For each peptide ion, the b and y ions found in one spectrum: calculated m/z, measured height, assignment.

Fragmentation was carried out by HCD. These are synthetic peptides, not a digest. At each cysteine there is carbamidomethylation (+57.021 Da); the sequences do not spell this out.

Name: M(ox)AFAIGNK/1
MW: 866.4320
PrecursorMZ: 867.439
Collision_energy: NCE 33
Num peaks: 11
147.113 10 y1
219.080 49 b2
261.156 26 y2
318.177 78 y3
366.148 100 b3
431.261 76 y4
437.185 73 b4
502.298 43 y5
550.269 10 b5
649.367 36 y6
720.404 8 y7

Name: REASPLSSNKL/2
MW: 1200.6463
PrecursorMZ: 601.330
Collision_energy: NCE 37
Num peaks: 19
132.102 3 y1
260.197 46 y2
271.140 15 b5++
286.151 6 b2
327.682 3 b6++
357.188 6 b3
371.198 6 b7++
374.240 7 y3
444.220 76 b4
461.272 6 y4
535.783 3 b10++
541.273 6 b5
548.304 7 y5
654.357 100 b6
741.389 78 b7
758.441 6 y7
828.421 60 b8
942.464 98 b9
1070.559 4 b10

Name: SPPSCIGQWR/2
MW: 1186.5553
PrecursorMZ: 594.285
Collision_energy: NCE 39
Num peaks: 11
175.119 32 y1
185.092 26 b2
282.145 5 b3
361.198 5 y2
502.243 10 y8++
546.278 19 y4
550.769 13 y9++
659.362 13 y5
819.393 17 y6
906.425 37 y7
1003.478 100 y8

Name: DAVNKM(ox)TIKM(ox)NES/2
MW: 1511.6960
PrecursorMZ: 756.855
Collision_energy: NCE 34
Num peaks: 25
106.050 2 y1
187.071 100 b2
235.092 6 y2
286.140 62 b3
349.135 15 y3
400.183 25 b4
496.171 22 y4
528.278 18 b5
557.268 12 y9++
582.791 22 b10++
614.289 24 y10++
624.266 62 y5
639.813 17 b11++
663.823 24 y11++
675.313 19 b6
699.342 13 y12++
704.334 22 b12++
737.350 15 y6
776.361 19 b7
838.398 17 y7
889.445 28 b8
1017.540 12 b9
1113.528 11 y9
1164.575 10 b10
1227.571 10 y10

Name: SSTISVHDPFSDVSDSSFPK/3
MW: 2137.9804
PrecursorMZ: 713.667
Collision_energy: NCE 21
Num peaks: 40
147.113 3 y1
175.071 9 b2
244.166 15 y2
276.119 4 b3
384.182 2 y7++
389.203 4 b4
391.234 2 y3
433.716 8 y8++
462.725 2 b9++
476.235 2 b5
478.266 2 y4
491.230 2 y9++
534.746 6 y10++
536.259 6 b10++
565.298 7 y5
579.775 6 b11++
637.288 50 b12++
656.806 6 y12++
680.325 20 y6
686.823 18 b13++
730.339 8 b14++
767.357 100 y7
782.849 5 y14++
827.389 6 b8
831.368 2 b16++
832.384 8 y15++
866.425 14 y8
875.900 35 y16++
924.442 4 b9
932.442 17 y17++
981.452 15 y9
982.965 22 y18++
1068.484 18 y10
1071.510 8 b10
1158.543 3 b11
1215.553 1 y11
1273.570 12 b12
1312.606 2 y12
1372.638 1 b13
1427.633 1 y13

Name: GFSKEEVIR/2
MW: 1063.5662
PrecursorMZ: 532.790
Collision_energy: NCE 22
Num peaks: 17
175.119 22 y1
205.097 18 b2
288.203 9 y2
292.129 10 b3
387.229 19 y6++
387.271 8 y3
420.224 7 b4
430.745 100 y7++
504.280 13 y8++
516.314 24 y4
549.267 8 b5
645.357 61 y5
678.309 8 b6
773.452 15 y6
777.378 6 b7
860.484 30 y7
890.462 15 b8

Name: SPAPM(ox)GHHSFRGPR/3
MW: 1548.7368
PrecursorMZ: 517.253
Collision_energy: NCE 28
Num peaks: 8
185.092 22 b2
256.129 20 b3
428.730 3 y7++
525.771 7 y9++
599.288 5 y10++
647.815 100 y11++
683.333 42 y12++
731.860 5 y13++